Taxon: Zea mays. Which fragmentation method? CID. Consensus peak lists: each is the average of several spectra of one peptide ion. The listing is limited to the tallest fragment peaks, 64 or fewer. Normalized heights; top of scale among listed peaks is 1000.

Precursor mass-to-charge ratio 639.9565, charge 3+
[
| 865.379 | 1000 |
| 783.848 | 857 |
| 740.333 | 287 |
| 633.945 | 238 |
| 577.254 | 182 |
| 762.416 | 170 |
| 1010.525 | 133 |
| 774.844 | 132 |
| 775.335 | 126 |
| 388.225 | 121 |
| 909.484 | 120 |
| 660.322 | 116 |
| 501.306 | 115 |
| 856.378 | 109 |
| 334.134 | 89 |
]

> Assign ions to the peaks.
y14^2	865.38
y13^2	783.85
y12^2	740.33
precursor-H2O^3	633.95
y14^3	577.25
y6	762.42
y8	1010.53
y13-H2O^2	774.84
y13-NH3^2	775.34
y3	388.23
y7	909.48
y11^2	660.32
y4	501.31
y14-H2O^2	856.38
b3-H2O	334.13

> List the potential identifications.
STYSC(cam)DGHTFNFLVNR, 0.99